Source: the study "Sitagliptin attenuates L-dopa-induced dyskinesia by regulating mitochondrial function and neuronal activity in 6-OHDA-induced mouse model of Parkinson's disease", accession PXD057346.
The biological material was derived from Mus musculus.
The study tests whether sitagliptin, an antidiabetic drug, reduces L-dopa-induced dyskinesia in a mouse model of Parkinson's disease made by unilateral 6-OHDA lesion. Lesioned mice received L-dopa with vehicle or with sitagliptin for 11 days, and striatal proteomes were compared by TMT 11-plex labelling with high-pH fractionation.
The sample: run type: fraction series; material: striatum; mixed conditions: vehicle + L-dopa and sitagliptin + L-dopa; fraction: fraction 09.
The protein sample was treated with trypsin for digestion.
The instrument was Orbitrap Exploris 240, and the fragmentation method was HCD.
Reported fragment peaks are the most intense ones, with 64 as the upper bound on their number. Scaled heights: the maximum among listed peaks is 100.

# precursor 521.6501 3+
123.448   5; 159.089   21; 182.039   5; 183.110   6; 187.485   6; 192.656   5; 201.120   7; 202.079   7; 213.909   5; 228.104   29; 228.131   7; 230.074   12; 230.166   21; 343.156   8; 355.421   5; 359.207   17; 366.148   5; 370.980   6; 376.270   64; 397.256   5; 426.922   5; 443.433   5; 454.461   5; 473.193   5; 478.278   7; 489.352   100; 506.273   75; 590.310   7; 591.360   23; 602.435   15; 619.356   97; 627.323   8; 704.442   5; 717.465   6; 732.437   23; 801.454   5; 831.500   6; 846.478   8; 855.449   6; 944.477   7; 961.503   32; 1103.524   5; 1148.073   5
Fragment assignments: 376.270 [y1 +K[TMT6plex]], 489.352 [y2 +L], 602.435 [y3 +I], 717.465 [y4 +D], 831.500 [y5 +N], 359.207 [b1 +[TMT6plex]-E], 506.273 [b2 +F], 619.356 [b3 +I], 732.437 [b4 +I], 846.478 [b5 +N], 961.503 [b6 +D], 944.477 [b6-NH3], 478.278 [a2], 591.360 [a3], 704.442 [a4], 202.079 [ND-CO internal], 228.131 [IN internal], 230.074 [ND internal], 343.156 [IND internal], 230.166 [cleaved tag]
Suggested sequence: [TMT6plex]-EFIINDILK[TMT6plex] 99%
Calculated monoisotopic mass: 1561.9485 Da | Backbone bonds with an ion: 8 of 8 | From protein: Vacuolar protein sorting 13D (Vps13d, B1ART2) | Organism: Mus musculus | Stretches of unproven order: none